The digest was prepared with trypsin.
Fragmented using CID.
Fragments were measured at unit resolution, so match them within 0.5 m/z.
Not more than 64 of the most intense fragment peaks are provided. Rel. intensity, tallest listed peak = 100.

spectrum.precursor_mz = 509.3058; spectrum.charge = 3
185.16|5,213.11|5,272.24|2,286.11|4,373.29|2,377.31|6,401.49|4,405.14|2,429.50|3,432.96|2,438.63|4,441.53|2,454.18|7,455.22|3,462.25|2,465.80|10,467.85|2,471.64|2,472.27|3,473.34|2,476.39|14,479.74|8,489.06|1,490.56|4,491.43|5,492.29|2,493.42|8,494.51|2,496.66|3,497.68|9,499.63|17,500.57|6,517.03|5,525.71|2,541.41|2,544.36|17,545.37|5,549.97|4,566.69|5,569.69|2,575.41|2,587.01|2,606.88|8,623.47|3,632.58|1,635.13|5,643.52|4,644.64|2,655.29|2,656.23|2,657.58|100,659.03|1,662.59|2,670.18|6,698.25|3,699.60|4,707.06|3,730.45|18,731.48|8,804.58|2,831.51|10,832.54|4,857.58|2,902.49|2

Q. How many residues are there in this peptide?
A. 15 residues in total.

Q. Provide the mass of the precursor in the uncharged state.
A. A neutral mass of 1524.896 Da follows from (m/z − 1.00728) × 3.

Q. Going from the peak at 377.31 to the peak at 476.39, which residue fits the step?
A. The interval measures 99.08 and matches valine (V), residue mass 99.07.

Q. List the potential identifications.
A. IVTNLKPGAGVVTTR, probability 99%

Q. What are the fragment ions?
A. {"185.16": "a2+", "213.11": "b2+", "377.31": "y3+", "429.50": "y9++", "465.80": "y14-H2O+++", "476.39": "y4+", "493.42": "y10++", "549.97": "y11++", "606.88": "y12++", "657.58": "y13++", "707.06": "y14++", "857.58": "y9+"}

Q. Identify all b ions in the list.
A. b2.

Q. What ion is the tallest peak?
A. What appears at m/z 657.58 is y13++, namely the last 13 residues (TNLKPGAGVVTTR), charge 2+.